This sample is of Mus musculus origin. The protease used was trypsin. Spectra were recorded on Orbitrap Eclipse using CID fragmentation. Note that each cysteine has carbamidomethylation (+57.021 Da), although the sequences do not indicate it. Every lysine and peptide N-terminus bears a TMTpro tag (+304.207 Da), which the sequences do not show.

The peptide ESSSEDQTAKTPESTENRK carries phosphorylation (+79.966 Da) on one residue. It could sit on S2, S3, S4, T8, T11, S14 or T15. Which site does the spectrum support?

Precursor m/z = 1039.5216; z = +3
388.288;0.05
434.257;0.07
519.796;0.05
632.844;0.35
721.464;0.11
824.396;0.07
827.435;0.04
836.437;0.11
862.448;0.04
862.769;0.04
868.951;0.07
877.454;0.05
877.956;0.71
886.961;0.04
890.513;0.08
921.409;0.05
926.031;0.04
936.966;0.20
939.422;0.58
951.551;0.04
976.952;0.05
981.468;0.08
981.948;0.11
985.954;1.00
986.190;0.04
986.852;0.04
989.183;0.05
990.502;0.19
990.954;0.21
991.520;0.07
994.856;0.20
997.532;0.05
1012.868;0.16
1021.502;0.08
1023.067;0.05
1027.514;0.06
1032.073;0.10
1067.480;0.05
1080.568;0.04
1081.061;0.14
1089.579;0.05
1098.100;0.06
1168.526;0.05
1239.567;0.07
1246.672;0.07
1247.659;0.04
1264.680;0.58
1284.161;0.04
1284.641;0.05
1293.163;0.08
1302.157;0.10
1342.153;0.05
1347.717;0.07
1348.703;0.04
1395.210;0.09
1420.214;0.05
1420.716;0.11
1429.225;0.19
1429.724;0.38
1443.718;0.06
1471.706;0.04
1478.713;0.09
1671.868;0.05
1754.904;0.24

Looking at b10^2+ at 836.437, b8 at 1168.526 and b9 at 1239.567, the match is with T11, not with T8. The observation of y6^2+ at 519.796, y8^2+ at 632.844 and y8 at 1264.680 is consistent with T11 and inconsistent with S14. Supporting ion data: y6^2+ at 519.796, y8^2+ at 632.844 and y8 at 1264.680. Fit: T11, not T15. T11 is the modified position, so the peptide reads ESSSEDQTAKT[Phospho]PESTENRK.

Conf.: almost certain, 99%
Interpreted peaks: 721.464 = y3 +NRK, 951.551 = y5 +TE, 519.796 = y6^2+ +S, 1264.680 = y8 +PE, 632.844 = y8^2+, 1089.579 = y13^2+, 1342.153 = y18^2+, 434.257 = b1 +E, 824.396 = b5, 939.422 = b6 +D, 1067.480 = b7 +Q, 1168.526 = b8 +T, 1239.567 = b9 +A, 1671.868 = b10 +K, 836.437 = b10^2+, 1246.672 = y8-18, 1247.659 = y8-17, 1347.717 = y9-98, 890.513 = y10-98^2+, 926.031 = y11-98^2+, 1080.568 = y13-18^2+, 1081.061 = y13-17^2+, 1098.100 = y14-98^2+, 1293.163 = y18-98^2+, 921.409 = b6-18, 827.435 = b10-18^2+, 1754.904 = b11-98, 877.956 = b11-98^2+, 1284.641 = b18-98^2+